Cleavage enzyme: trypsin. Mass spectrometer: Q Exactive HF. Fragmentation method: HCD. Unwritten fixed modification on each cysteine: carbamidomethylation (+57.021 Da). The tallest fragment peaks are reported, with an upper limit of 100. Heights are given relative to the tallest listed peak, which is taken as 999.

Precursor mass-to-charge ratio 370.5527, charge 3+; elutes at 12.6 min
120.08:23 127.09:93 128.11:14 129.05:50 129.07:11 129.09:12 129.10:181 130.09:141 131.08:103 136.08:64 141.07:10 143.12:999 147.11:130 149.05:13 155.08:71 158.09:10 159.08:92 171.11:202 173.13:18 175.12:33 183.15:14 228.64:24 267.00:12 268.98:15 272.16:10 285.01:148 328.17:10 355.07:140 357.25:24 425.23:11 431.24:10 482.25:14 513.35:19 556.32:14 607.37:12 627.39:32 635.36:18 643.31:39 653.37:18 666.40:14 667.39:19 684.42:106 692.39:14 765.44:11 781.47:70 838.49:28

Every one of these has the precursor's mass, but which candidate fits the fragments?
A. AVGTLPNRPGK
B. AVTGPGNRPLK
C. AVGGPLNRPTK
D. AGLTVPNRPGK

B.

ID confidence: 99%
Ion assignments: int GP-CO 127.09; y1-H2O 129.10; y1-NH3 130.09; int TG-CO 131.08; int TG-H2O 141.07; a2 143.12; y1 147.11; int GP 155.08; int TG 159.08; b2 171.11; b3 272.16; int GNR 328.17; y3 357.25; int PGNR 425.23; y4 513.35; y5 627.39; int PGNRPL 635.36; y6-NH3 667.39; y6 684.42; y7 781.47; y8 838.49